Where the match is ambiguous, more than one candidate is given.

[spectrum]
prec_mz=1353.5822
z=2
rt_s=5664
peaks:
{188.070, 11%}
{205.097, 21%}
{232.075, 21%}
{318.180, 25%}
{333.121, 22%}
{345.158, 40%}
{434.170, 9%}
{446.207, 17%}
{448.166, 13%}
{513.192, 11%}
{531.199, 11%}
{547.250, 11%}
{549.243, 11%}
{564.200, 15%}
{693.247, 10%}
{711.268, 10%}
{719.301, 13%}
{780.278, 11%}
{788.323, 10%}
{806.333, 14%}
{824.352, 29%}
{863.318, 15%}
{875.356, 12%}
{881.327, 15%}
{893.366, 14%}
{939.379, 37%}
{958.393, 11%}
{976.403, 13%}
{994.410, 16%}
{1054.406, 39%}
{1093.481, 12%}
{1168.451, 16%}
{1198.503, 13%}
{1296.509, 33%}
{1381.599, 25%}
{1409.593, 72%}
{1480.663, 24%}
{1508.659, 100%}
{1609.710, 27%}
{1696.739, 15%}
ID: SC[Carbamidomethyl]C[Carbamidomethyl]RFLDDNQIVTSSGDTTC[Carbamidomethyl]ALW
Reliability: high, 99%
PTMs: carbamidomethylation on C2, carbamidomethylation on C3 and carbamidomethylation on C20; Precursor mass error: -0.8 ppm; Cleavages seen: 14 of 22; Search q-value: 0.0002; Organism: Homo sapiens; Observed mass: 2705.150 Da; Order not fixed by the main ion series: S1-R4, S15-T19, C20-A21
Identified fragments:
205.097: y1
232.075: C[Carbamidomethyl]A internal
318.180: y2
333.121: TC[Carbamidomethyl]A internal
345.158: C[Carbamidomethyl]AL internal
434.170: TTC[Carbamidomethyl]A internal
446.207: TC[Carbamidomethyl]AL internal
549.243: y4
564.200: b4
711.268: b5
824.352: b6
939.379: b7
1054.406: b8
1168.451: b9
1198.503: y11
1296.509: b10
1381.599: a11
1409.593: b11
1480.663: a12
1508.659: b12
1609.710: b13
1696.739: b14

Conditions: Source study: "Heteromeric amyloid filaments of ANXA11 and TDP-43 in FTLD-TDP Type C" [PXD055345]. Organism(s): Homo sapiens. The sample: material: prefrontal cortex, sarkosyl-insoluble filament extract; clinical group: FTLD-TDP type C; extract: sarkosyl-insoluble, chymotrypsin digest; fraction: 4. The protein sample was treated with chymotrypsin for digestion. Fragment spectra were generated by HCD and measured on Q Exactive Plus.